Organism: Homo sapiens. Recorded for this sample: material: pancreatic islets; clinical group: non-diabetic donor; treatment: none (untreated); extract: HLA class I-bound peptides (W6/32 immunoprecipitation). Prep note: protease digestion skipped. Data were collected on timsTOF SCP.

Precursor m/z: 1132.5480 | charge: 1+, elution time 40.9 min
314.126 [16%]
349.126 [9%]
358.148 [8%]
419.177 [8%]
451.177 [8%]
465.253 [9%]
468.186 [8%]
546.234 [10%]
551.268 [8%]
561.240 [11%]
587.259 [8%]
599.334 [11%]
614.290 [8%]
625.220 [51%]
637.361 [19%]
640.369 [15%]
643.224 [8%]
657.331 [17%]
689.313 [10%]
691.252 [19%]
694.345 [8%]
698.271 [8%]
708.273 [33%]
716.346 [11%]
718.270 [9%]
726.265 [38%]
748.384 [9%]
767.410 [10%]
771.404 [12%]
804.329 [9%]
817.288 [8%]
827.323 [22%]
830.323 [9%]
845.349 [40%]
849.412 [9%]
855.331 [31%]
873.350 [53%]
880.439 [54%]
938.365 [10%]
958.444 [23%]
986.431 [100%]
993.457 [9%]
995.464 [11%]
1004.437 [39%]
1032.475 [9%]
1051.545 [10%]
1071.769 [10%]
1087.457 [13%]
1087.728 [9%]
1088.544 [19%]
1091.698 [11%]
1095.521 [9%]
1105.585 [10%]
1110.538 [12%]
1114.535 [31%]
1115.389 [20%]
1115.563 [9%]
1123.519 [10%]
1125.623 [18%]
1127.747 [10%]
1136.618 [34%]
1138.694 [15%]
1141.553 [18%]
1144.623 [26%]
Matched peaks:
986.431 → b8
880.439 → y7
873.350 → b7
625.220 → b5
845.349 → a7
726.265 → b6
1114.535 → prec-H2O
855.331 → b7-H2O
637.361 → y5
995.464 → y8
748.384 → y6-H2O
698.271 → a6
Match: HDNEETFLK
Certainty: very high
Mods: none
Molecular formula: C49H73N13O18
Mass error: +18.6 ppm
Cleavages seen: 7 of 8
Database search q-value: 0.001
Source protein: Albumin (ALB, P02768)
Measured neutral mass: 1131.541 Da
Residues the ladder does not order: N3-E4